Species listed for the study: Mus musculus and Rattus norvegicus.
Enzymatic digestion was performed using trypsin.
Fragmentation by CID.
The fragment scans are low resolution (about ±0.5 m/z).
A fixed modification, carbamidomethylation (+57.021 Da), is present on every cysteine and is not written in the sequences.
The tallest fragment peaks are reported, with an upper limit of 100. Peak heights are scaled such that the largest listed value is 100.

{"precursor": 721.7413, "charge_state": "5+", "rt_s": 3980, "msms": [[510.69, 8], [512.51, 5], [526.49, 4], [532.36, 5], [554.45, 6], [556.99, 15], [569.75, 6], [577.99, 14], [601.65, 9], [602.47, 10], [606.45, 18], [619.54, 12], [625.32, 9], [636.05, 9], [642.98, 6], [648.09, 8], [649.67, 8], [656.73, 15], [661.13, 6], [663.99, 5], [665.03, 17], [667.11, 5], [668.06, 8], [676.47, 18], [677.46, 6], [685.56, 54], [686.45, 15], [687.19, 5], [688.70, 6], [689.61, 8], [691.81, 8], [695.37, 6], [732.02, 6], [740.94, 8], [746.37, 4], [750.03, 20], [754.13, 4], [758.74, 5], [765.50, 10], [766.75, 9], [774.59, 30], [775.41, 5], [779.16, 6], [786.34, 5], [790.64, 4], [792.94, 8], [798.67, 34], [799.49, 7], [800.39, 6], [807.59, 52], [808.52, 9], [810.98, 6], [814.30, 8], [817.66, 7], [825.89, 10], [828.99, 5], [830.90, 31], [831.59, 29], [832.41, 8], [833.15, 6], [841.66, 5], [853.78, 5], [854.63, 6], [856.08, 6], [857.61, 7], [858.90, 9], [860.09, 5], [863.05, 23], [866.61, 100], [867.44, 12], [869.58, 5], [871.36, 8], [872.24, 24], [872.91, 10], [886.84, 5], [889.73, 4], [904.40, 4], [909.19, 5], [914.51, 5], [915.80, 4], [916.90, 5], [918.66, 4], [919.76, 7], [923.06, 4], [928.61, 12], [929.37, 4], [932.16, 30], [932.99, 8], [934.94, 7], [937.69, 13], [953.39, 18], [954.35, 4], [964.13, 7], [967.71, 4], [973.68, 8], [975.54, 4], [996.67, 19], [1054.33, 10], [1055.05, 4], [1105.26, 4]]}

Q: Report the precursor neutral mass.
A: Neutral mass = 5 × (m/z − 1.00728) = 3603.670 Da.

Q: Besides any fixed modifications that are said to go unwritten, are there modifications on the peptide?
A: None.

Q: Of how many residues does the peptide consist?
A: It contains 31 residues.

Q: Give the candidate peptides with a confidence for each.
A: KLEDAEKEEEQSMLAMEDEGTVQLPLEGHYR (99%)

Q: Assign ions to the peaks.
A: 532.36 -> y4+; 606.45 -> y10++; 685.56 -> y12++; 750.03 -> y13++; 807.59 -> y14++; 872.24 -> y15++; 937.69 -> y16++; 601.65 -> b10++; 830.90 -> b14++; 866.61 -> b15++; 932.16 -> b16++; 996.67 -> b17++; 1054.33 -> b18++; 774.59 -> y6+ or b13++

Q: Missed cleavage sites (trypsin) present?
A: 2 left uncut: after K1 and K7.

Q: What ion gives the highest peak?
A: m/z 866.61 is due to b15++, that is, the first 15 residues (KLEDAEKEEEQSMLA), charge 2+.